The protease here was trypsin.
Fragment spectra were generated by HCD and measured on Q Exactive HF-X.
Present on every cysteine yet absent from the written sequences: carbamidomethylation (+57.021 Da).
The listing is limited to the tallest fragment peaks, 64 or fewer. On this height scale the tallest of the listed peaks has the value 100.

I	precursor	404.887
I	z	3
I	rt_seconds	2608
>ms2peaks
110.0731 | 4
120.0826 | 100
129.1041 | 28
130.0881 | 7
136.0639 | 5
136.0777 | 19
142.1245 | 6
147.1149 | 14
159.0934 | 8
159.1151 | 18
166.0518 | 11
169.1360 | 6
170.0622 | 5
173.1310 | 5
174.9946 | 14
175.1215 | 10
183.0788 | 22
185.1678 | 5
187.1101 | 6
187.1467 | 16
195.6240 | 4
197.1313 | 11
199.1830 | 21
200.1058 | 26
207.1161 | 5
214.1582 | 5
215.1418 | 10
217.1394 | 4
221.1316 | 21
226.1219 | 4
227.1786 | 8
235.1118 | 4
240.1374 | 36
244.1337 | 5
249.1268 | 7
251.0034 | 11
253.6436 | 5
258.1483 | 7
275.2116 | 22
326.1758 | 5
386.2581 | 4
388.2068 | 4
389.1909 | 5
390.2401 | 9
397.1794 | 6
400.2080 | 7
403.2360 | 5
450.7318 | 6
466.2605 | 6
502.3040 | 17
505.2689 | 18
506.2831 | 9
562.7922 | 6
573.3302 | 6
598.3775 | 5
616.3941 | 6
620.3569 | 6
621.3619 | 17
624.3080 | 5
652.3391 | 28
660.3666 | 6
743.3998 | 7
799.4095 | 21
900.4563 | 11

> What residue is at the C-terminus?
That is lysine (K).

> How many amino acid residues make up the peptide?
Residue count: 10.

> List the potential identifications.
AQLTFFDDKK (very strong)

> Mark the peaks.
mz,ion
120.0826,imm(F)
652.3391,y5
129.1041,y1-H2O
200.1058,b2
275.2116,y2
183.0788,b2-NH3
799.4095,y6
221.1316,internal TF-CO
505.2689,y4
187.1467,internal LT-CO
147.1149,y1
197.1313,internal LT-H2O
900.4563,y7
215.1418,internal LT
390.2401,y3
400.2080,y6++
249.1268,internal TF
130.0881,y1-NH3
562.7922,y9-NH3++
187.1101,y3-NH3++
450.7318,y7++
244.1337,y4-H2O++
195.6240,y3++

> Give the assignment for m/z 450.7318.
Ion: y7++. m/z: 450.7318. Corresponds to the last 7 residues (TFFDDKK), charge 2+.

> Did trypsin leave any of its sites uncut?
1, located after K9.

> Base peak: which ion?
The m/z 120.0826 peak is imm(F), meaning the immonium ion of phenylalanine.